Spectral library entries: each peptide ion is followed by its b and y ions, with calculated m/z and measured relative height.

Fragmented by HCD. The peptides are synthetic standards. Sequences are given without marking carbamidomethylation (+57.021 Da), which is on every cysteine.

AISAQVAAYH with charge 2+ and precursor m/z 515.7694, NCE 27
156.077 <36> = y1
185.128 <100> = b2
272.160 <26> = b3
319.140 <29> = y2
343.198 <5> = b4
344.674 <16> = y6(2+)
380.193 <4> = y7(2+)
390.177 <25> = y3
423.709 <10> = y8(2+)
461.214 <43> = y4
471.256 <6> = b5
480.251 <4> = y9(2+)
560.283 <31> = y5
570.325 <3> = b6
688.341 <19> = y6
759.378 <16> = y7
846.410 <92> = y8

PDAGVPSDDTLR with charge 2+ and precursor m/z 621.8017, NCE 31
175.119 <6> = y1
213.087 <19> = b2
284.124 <14> = b3
341.146 <28> = b4
389.251 <5> = y3
402.198 <3> = y7(2+)
440.214 <19> = b5
504.278 <5> = y4
706.337 <3> = y6
739.326 <2> = b8
803.389 <100> = y7
902.458 <3> = y8
959.479 <11> = y9
1030.516 <10> = y10
1145.543 <6> = y11

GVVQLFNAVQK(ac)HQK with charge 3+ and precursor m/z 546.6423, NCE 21
157.097 <14> = b2
256.166 <10> = b3
384.224 <2> = b4
497.308 <5> = b5
497.775 <5> = y8(2+)
571.309 <36> = y9(2+)
627.851 <61> = y10(2+)
691.881 <91> = y11(2+)
710.394 <3> = y5
741.415 <100> = y12(2+)
809.463 <1> = y6

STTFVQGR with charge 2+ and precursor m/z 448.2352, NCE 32
175.119 <15> = y1
189.087 <23> = b2
232.140 <17> = y2
290.135 <1> = b3
303.672 <5> = y5(2+)
360.199 <55> = y3
459.267 <100> = y4
606.336 <89> = y5
707.383 <79> = y6

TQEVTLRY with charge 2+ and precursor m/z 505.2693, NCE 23
182.081 <3> = y1
230.114 <61> = b2
338.182 <4> = y2
359.156 <20> = b3
414.732 <11> = b7(2+)
451.266 <5> = y3
454.745 <7> = y7(2+)
458.225 <7> = b4
552.314 <27> = y4
559.272 <1> = b5
651.382 <29> = y5
780.425 <100> = y6
828.457 <2> = b7
908.484 <2> = y7

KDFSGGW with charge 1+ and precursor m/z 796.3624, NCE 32
205.097 <44> = y1
244.129 <61> = b2
262.119 <63> = y2
391.198 <100> = b3
406.172 <33> = y4
478.230 <48> = b4
535.251 <37> = b5
553.241 <37> = y5
592.273 <63> = b6

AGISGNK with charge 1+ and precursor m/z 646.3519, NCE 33
129.066 <2> = b2
147.113 <17> = y1
242.150 <16> = b3
261.156 <42> = y2
318.177 <50> = y3
329.182 <14> = b4
386.203 <7> = b5
405.209 <100> = y4
500.246 <7> = b6
518.293 <14> = y5
575.315 <15> = y6

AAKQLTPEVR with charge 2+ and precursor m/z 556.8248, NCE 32
143.081 <4> = b2
175.119 <10> = y1
271.176 <14> = b3
274.187 <35> = y2
399.235 <29> = b4
403.230 <1> = y3
421.740 <2> = y7(2+)
485.788 <49> = y8(2+)
500.283 <46> = y4
512.319 <12> = b5
521.306 <8> = y9(2+)
601.330 <58> = y5
613.367 <6> = b6
714.414 <92> = y6
839.462 <2> = b8
842.473 <100> = y7
970.568 <8> = y8

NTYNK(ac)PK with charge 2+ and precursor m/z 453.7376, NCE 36
147.113 <14> = y1
216.098 <15> = b2
244.166 <100> = y2
379.161 <2> = b3
414.271 <40> = y3
528.314 <56> = y4
691.377 <42> = y5
792.425 <7> = y6

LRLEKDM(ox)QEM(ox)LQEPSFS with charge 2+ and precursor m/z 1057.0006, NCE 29
253.118 <16> = y2
270.192 <6> = b2
340.150 <7> = y3
383.277 <1> = b3
437.203 <100> = y4
512.319 <11> = b4
566.246 <13> = y5
580.292 <2> = b9(2+)
640.414 <9> = b5
653.810 <4> = b10(2+)
694.304 <3> = y6
710.352 <6> = b11(2+)
755.441 <16> = b6
774.381 <10> = b12(2+)
807.388 <23> = y7
838.903 <30> = b13(2+)
887.429 <4> = b14(2+)
902.476 <3> = b7
930.945 <5> = b15(2+)
1004.479 <7> = b16(2+)
1030.535 <4> = b8
1159.578 <8> = b9
1306.613 <4> = b10
1419.697 <7> = b11
1547.756 <7> = b12
1676.798 <16> = b13

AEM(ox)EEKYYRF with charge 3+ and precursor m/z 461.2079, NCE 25
166.086 <2> = y1
201.087 <36> = b2
322.187 <4> = y2
324.661 <5> = y4(2+)
348.122 <4> = b3
388.708 <7> = y5(2+)
453.229 <10> = y6(2+)
477.165 <3> = b4
485.251 <14> = y3
517.751 <14> = y7(2+)
591.268 <100> = y8(2+)
606.208 <2> = b5
648.314 <13> = y4
655.790 <47> = y9(2+)
776.409 <3> = y5
905.452 <2> = y6
1034.494 <2> = y7

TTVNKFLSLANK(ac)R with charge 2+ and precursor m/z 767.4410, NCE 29
175.119 <6> = y1
203.103 <13> = b2
302.171 <1> = b3
345.224 <2> = y2
416.214 <10> = b4
459.267 <8> = y3
530.305 <18> = y4
544.309 <9> = b5
559.838 <11> = y9(2+)
616.859 <26> = y10(2+)
643.389 <16> = y5
666.393 <25> = y11(2+)
691.377 <22> = b6
716.917 <6> = y12(2+)
730.421 <56> = y6
804.461 <8> = b7
843.505 <70> = y7
891.493 <5> = b8
990.573 <100> = y8
1004.578 <6> = b9
1075.615 <1> = b10
1118.668 <19> = y9
1232.711 <21> = y10
1331.779 <5> = y11
1359.763 <2> = b12